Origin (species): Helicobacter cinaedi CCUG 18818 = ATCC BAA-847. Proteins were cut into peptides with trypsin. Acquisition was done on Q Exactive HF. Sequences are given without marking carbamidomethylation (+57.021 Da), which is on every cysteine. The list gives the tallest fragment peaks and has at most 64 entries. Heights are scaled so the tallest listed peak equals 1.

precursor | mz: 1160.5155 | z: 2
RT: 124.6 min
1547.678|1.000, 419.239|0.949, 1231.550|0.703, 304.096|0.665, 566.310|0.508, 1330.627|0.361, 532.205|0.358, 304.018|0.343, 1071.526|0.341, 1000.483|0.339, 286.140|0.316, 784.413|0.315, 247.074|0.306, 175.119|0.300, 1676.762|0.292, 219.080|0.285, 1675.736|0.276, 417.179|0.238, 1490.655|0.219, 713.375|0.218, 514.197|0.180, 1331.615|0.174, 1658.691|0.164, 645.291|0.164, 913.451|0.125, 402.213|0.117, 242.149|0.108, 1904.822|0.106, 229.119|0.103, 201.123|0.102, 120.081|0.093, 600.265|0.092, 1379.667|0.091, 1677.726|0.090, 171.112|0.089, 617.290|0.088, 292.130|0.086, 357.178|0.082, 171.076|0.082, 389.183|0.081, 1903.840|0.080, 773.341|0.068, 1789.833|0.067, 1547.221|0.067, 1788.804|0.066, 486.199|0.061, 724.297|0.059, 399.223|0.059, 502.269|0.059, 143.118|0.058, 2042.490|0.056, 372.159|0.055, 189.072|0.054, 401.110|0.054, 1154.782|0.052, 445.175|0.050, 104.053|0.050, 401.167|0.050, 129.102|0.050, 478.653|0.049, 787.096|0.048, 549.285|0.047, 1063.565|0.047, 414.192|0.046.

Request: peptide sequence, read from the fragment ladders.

The precursor has m/z 1160.5155 and charge 2+, which gives a neutral mass of 2319.016 Da.

The y ladder begins at 19.018 (water plus a proton) and is read from the C-terminus:
y1 175.119: +156.101 = R
y3 419.239: +244.120 = a gap (could be F + P, or L/I + M, in either order)
y4 566.310: +147.071 = F
y5 713.375: +147.065 = F
y6 784.413: +71.038 = A
y7 913.451: +129.038 = E
y8 1000.483: +87.032 = S
y9 1071.526: +71.043 = A
y10 1231.550: +160.024 = C(+57.02)
y11 1330.627: +99.077 = V
y12 1490.655: +160.028 = C(+57.02)
y13 1547.678: +57.023 = G
y14 1675.736: +128.058 = Q
y15 1788.804: +113.068 = L/I
y16 1903.840: +115.036 = D
Mass difference, last y ion to MH+: 416.18 = a gap of unknown composition

b-ion ladder, read starting at the N-terminus, from a single proton (1.007):
b2 247.074: +246.067 = a gap (could be D + M, in either order)
b3 304.096: +57.022 = G
b4 417.179: +113.083 = L/I
b5 532.205: +115.026 = D
b6 645.291: +113.086 = L/I
b7 773.341: +128.050 = Q

Partial sequence: [246.067]GLDLQGCVCASEAFF[244.120]R. L stands for leucine or isoleucine, which have the same mass.

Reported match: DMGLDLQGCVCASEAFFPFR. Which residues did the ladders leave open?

DM accounts for the 246.067 gap (calc. 246.067).
PF accounts for the 244.120 gap (calc. 244.121).
Whole peptide: calculated 2319.012 Da, measured 2319.016.

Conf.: high
Fragment matches: immonium M = 104.053 | immonium F = 120.081 | internal GL-CO = 143.118 | internal GL = 171.112 | y1 = 175.119 | internal LD-CO = 201.123 | a2 = 219.080 | internal LD = 229.119 | internal LQ = 242.149 | b2 = 247.074 | internal GLD = 286.140 | b3 = 304.096 | internal DLQ = 357.178 | a4 = 389.183 | internal GLDL = 399.223 | y3-NH3 = 402.213 | b4 = 417.179 | y3 = 419.239 | b5-H2O = 514.197 | b5 = 532.205 | y4-NH3 = 549.285 | y4 = 566.310 | b6 = 645.291 | y5 = 713.375 | b7 = 773.341 | y6 = 784.413 | y7 = 913.451 | y8 = 1000.483 | y9 = 1071.526 | y10 = 1231.550 | y11 = 1330.627 | y12 = 1490.655 | y13 = 1547.678 | y14-NH3 = 1658.691 | y14 = 1675.736 | y15 = 1788.804 | y16 = 1903.840